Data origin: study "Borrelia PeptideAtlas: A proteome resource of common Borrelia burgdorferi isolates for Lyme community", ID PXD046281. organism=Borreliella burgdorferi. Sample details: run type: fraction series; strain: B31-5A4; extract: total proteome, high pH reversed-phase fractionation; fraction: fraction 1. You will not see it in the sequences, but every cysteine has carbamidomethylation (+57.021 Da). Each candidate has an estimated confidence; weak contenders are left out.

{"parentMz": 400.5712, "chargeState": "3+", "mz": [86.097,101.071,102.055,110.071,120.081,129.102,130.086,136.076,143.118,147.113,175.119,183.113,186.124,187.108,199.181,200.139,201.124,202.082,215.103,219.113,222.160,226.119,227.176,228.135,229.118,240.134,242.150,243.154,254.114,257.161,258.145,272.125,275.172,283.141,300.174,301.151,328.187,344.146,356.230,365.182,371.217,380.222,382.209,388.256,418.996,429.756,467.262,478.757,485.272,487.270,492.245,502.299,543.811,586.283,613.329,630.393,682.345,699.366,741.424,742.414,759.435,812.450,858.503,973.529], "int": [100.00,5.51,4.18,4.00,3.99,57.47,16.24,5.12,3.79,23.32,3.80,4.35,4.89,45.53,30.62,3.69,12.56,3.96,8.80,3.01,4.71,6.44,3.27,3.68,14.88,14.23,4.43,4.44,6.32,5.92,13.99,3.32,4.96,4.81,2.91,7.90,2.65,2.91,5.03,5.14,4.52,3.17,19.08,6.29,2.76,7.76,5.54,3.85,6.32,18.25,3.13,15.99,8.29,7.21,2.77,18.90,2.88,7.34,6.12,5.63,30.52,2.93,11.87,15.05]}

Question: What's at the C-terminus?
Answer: K (lysine).

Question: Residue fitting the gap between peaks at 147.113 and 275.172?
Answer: Spacing 128.059 -> glutamine (Q), residue mass 128.059.

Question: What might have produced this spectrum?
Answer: LIN(+0.98)VEKNLQK - 99%

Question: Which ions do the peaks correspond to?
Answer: 147.113 -> y1, 275.172 -> y2, 388.256 -> y3, 502.299 -> y4, 630.393 -> y5, 759.435 -> y6, 380.222 -> y6++, 858.503 -> y7, 429.756 -> y7++, 973.529 -> y8, 487.270 -> y8++, 543.811 -> y9++, 227.176 -> b2, 812.450 -> b7, 129.102 -> y1-H2O, 130.086 -> y1-NH3, 257.161 -> y2-H2O, 258.145 -> y2-NH3, 485.272 -> y4-NH3, 741.424 -> y6-H2O, 742.414 -> y6-NH3, 478.757 -> y8-NH3++, 199.181 -> a2, 187.108 -> internal-N(+0.98)V-CO, 200.139 -> internal-NL-CO, 201.124 -> internal-IN(+0.98)-CO, 215.103 -> internal-N(+0.98)V, 228.135 -> internal-NL, 229.118 -> internal-IN(+0.98), 242.150 -> internal-LQ, 328.187 -> internal-IN(+0.98)V, 344.146 -> internal-N(+0.98)VE, 356.230 -> internal-KNL, 86.097 -> imm. L/I, 101.071 -> imm. Q, 102.055 -> imm. E

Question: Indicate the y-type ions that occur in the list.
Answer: y1, y2, y3, y4, y5, y6, y7, y8 and y9.

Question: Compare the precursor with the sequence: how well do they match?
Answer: theoretical_mz=400.5713; error=-0.3 ppm.

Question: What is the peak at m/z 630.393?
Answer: At m/z 630.393 the ion is y5, which denotes the last 5 residues (KNLQK), charge 1+.